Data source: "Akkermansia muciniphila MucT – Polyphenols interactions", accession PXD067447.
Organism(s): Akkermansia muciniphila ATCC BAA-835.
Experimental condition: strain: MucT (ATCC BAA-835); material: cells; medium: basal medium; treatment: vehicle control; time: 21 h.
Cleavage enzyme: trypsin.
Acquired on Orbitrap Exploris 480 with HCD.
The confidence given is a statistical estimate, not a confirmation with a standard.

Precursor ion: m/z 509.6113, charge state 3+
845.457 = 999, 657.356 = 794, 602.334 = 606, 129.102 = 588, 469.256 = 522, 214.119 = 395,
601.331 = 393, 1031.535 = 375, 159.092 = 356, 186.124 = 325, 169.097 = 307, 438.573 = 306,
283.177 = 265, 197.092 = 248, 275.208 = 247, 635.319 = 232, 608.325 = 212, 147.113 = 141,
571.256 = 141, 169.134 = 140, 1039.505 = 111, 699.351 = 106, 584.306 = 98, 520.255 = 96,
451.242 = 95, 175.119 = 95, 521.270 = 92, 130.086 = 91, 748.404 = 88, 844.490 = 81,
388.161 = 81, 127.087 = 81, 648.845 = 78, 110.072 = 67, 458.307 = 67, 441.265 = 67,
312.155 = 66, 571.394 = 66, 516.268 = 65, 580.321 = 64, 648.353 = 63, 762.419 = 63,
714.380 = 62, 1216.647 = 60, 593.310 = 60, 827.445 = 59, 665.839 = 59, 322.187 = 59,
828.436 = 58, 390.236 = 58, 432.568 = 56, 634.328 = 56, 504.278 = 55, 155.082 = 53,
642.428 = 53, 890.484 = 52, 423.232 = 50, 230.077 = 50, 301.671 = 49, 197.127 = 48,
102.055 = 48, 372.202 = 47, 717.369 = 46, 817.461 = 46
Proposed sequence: VNPGKWPLNMDKK
How sure: firm
Modifications: none; Calculated monoisotopic mass: 1525.8075 Da; Bond coverage: 11 of 12; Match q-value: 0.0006; Order not fixed by the main ion series: N9-M10
Labelled peaks: internal-PG-CO = 127.09; y1-H2O = 129.10; y1-NH3 = 130.09; y1 = 147.11; internal-PG = 155.08; immonium W = 159.09; a2 = 186.12; b2-NH3 = 197.09; b2 = 214.12; y2 = 275.21; a3 = 283.18; internal-GKW = 372.20; y3 = 390.24; y7++ = 423.23; y11+++ = 438.57; internal-PGKW = 469.26; y8++ = 516.27; internal-PLNMD = 571.26; y9++ = 580.32; y5 = 635.32; y11-H2O++ = 648.35; y11-NH3++ = 648.85; y11++ = 657.36; internal-PLNMDK = 699.35; y12++ = 714.38; y6 = 748.40; y7-H2O = 827.45; y7-NH3 = 828.44; y7 = 845.46; y8 = 1031.54; y10 = 1216.65
Another precursor seems to contribute: SSSDALVLAR, 2+, precursor 509.78. Ions: y1 = 175.12; y4 = 458.31; y5 = 571.39; y6 = 642.43; y8 = 844.49